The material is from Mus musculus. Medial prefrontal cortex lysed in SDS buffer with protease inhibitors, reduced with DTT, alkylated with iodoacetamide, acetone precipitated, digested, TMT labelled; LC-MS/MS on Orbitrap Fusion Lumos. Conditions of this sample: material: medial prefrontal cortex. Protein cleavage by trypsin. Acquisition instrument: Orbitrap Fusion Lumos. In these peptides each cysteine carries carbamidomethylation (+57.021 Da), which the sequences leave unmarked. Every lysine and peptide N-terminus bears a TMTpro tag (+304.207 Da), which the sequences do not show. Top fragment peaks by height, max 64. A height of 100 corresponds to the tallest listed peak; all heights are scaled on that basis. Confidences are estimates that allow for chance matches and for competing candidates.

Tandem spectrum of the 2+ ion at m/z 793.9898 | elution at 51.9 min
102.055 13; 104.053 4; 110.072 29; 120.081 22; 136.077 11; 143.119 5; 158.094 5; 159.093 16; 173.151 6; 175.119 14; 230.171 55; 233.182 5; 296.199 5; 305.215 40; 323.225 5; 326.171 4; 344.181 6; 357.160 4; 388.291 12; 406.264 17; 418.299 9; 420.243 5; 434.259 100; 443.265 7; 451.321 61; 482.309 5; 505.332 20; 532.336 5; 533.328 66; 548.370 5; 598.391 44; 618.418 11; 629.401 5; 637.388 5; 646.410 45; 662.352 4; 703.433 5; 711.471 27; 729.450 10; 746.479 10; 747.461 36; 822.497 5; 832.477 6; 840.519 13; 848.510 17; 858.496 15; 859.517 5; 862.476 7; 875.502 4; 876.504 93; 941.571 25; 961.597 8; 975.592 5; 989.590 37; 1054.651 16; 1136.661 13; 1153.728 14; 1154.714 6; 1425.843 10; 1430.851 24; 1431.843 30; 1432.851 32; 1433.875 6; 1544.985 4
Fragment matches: 102.055 [imm E]; 120.081 [imm F]; 305.215 [intact tag]; 326.171 [internal LTE-H2O]; 344.181 [internal LTE]; 406.264 [a1]; 434.259 [b1]; 451.321 [y1]; 505.332 [a2]; 533.328 [b2]; 598.391 [y2]; 618.418 [a3]; 646.410 [b3]; 711.471 [y3]; 729.450 [b4-H2O]; 747.461 [b4]; 840.519 [y4]; 848.510 [a5]; 858.496 [b5-H2O]; 876.504 [b5]; 941.571 [y5]; 961.597 [a6]; 989.590 [b6]; 1054.651 [y6]; 1136.661 [b7]; 1153.728 [y7]
Sequences that fit:
#1 EVLTEIFK | 99%
Precursor mass error: +4.7 ppm | Backbone bonds with an ion: 7 of 7 | Taxon: Mus musculus | Residues the ladder does not order: none